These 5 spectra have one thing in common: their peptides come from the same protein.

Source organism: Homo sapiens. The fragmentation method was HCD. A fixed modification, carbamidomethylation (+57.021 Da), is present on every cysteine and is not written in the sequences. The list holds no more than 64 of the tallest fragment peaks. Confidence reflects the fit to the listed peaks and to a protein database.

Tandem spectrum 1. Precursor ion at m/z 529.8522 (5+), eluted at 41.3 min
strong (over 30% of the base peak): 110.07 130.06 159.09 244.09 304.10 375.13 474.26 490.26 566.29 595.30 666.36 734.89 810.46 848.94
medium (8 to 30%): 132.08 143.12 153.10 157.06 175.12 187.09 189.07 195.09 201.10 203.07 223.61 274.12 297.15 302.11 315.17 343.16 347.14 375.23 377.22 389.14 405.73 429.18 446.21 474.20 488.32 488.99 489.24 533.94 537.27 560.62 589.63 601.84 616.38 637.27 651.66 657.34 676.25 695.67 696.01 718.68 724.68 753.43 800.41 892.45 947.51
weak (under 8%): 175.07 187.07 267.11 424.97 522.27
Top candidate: MGDAVSDWSPMHEAAIHGHQLSLR
Assignment confidence: confident
Labelled peaks: 110.07 is imm H; 159.09 is imm W; 175.07 is internal-SD-CO; 175.12 is y1; 187.07 is internal-DA; 189.07 is b2; 195.09 is internal-HG; 203.07 is internal-SD; 244.09 is internal-GDA; 267.11 is internal-HE; 274.12 is internal-WS; 302.11 is internal-DW; 304.10 is b3; 343.16 is internal-GDAV; 347.14 is a4; 375.13 is b4; 375.23 is y3; 377.22 is y6++; 389.14 is internal-SDW; 405.73 is y7++; 446.21 is a5; 474.20 is b5; 474.26 is y8++; 488.32 is y4; 490.26 is y13+++; 533.94 is y14+++; 566.29 is y15+++; 595.30 is y16+++; 601.84 is y11++; 616.38 is y5; 637.27 is internal-PMHEAA; 657.34 is y17+++; 666.36 is y12++; 676.25 is b7; 695.67 is y18+++; 696.01 is y18+++ isotope; 724.68 is y19+++; 734.89 is y13++; 753.43 is y6; 800.41 is y14++; 810.46 is y7; 848.94 is y15++; 892.45 is y16++; 947.51 is y8

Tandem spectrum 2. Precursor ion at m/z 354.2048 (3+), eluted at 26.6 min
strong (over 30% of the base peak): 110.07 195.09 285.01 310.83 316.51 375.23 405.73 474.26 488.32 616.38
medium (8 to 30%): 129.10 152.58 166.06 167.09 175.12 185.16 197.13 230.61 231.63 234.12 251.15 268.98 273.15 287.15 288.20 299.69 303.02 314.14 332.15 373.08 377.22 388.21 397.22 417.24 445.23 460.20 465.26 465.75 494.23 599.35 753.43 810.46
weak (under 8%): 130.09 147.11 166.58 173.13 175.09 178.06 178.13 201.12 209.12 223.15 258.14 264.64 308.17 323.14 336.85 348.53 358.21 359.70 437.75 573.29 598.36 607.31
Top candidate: IHGHQLSLR
Assignment confidence: confident
Labelled peaks: 110.07 is imm H; 167.09 is internal-HG-CO; 173.13 is internal-LS-CO; 175.12 is y1; 195.09 is internal-HG; 201.12 is internal-LS; 223.15 is a2; 251.15 is b2; 287.15 is b5++; 288.20 is y2; 299.69 is y5-H2O++; 308.17 is b3; 316.51 is y8+++; 323.14 is internal-GHQ; 332.15 is internal-HGH; 348.53 is parent-NH3+++; 358.21 is y3-NH3; 375.23 is y3; 377.22 is y6++; 397.22 is y7-NH3++; 405.73 is y7++; 417.24 is a4; 445.23 is b4; 460.20 is internal-HGHQ; 465.26 is y8-H2O++; 465.75 is y8-NH3++; 474.26 is y8++; 488.32 is y4; 573.29 is b5; 598.36 is y5-H2O; 599.35 is y5-NH3; 616.38 is y5; 753.43 is y6; 810.46 is y7

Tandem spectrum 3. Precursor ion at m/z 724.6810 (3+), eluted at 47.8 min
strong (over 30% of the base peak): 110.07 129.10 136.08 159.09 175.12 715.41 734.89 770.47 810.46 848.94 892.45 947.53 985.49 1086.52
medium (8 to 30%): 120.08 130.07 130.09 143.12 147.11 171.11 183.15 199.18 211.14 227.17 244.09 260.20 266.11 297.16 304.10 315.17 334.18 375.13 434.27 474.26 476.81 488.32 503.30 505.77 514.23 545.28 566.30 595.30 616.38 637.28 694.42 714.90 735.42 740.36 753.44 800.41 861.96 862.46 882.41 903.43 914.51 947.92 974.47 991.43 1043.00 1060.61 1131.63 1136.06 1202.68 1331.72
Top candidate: SDWSPMHEAAIHGHQLSLR
Assignment confidence: confident
Labelled peaks: 110.07 is imm H; 159.09 is imm W; 175.12 is y1; 474.26 is y8++; 488.32 is y4; 616.38 is y5; 637.28 is internal-PMHEAA; 734.89 is y13++; 735.42 is y6-H2O; 753.44 is y6; 800.41 is y14++; 810.46 is y7; 848.94 is y15++; 892.45 is y16++; 947.53 is y8; 985.49 is y17++; 1043.00 is y18++; 1060.61 is y9; 1086.52 is parent++; 1131.63 is y10; 1202.68 is y11; 1331.72 is y12

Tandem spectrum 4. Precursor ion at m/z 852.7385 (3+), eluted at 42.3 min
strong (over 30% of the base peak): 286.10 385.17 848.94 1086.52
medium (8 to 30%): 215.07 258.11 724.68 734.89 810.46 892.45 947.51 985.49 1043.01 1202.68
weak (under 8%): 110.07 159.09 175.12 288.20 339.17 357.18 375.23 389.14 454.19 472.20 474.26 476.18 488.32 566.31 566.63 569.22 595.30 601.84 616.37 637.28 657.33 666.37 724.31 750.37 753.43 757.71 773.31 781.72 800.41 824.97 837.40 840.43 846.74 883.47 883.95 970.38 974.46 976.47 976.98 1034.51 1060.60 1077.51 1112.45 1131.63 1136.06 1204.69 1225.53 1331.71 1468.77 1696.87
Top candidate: [Acetyl]-GDAVSDWSPMHEAAIHGHQLSLR
Assignment confidence: confident
Labelled peaks: 110.07 is imm H; 159.09 is imm W; 175.12 is y1; 215.07 is b2; 258.11 is a3; 286.10 is b3; 288.20 is y2; 357.18 is a4; 375.23 is y3; 385.17 is b4; 389.14 is internal-SDW; 454.19 is b5-H2O; 472.20 is b5; 474.26 is y8++; 476.18 is internal-SDWS; 488.32 is y4; 569.22 is b6-H2O; 601.84 is y11++; 616.37 is y5; 637.28 is internal-PMHEAA; 666.37 is y12++; 734.89 is y13++; 753.43 is y6; 757.71 is y20+++; 773.31 is b7; 800.41 is y14++; 810.46 is y7; 840.43 is y15-NH3++; 848.94 is y15++; 892.45 is y16++; 947.51 is y8; 976.98 is y17-NH3++; 985.49 is y17++; 1043.01 is y18++; 1060.60 is y9; 1077.51 is y19-H2O++; 1086.52 is y19++; 1131.63 is y10; 1136.06 is y20++; 1202.68 is y11; 1331.71 is y12; 1468.77 is y13; 1696.87 is y15

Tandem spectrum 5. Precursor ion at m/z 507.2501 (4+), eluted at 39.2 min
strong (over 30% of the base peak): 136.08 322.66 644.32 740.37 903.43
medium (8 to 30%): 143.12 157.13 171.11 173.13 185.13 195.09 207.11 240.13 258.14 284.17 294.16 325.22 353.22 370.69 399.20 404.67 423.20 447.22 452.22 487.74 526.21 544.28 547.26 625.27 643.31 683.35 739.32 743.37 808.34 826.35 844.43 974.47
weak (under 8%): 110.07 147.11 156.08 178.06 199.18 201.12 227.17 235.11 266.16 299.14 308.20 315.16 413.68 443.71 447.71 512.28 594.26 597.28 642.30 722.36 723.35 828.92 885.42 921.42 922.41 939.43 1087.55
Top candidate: HVECVNSLIAYGGNIDHK
Assignment confidence: confident
Labelled peaks: 110.07 is imm H; 136.08 is imm Y; 147.11 is y1; 157.13 is internal-IA-CO; 173.13 is internal-SL-CO; 185.13 is internal-IA; 199.18 is internal-LI-CO; 201.12 is internal-SL; 207.11 is internal-AY-CO; 227.17 is internal-LI; 235.11 is internal-AY; 266.16 is y2-H2O; 284.17 is y2; 315.16 is internal-NSL; 370.69 is y7++; 399.20 is y3; 404.67 is b7-H2O++; 413.68 is b7++; 443.71 is y8-NH3++; 452.22 is y8++; 487.74 is y9++; 512.28 is y4; 526.21 is b4; 544.28 is y10++; 597.28 is a5; 625.27 is b5; 683.35 is y6; 722.36 is y7-H2O; 723.35 is y7-NH3; 739.32 is b6; 740.37 is y7; 808.34 is b7-H2O; 826.35 is b7; 885.42 is y8-H2O; 903.43 is y8; 921.42 is b8-H2O; 922.41 is b8-NH3; 939.43 is b8; 974.47 is y9; 1087.55 is y10

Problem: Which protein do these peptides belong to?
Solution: Ankyrin repeat and SOCS box protein 9 (ASB9, Q96DX5).

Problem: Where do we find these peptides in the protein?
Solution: MGDAVSDWSPMHEAAIHGHQLSLR (30-53), GDAVSDWSPMHEAAIHGHQLSLR (31-53), SDWSPMHEAAIHGHQLSLR (35-53), IHGHQLSLR (45-53), HVECVNSLIAYGGNIDHK (146-163).

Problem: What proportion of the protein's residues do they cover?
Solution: The sequence coverage is 42 of 294 residues, equal to 14%.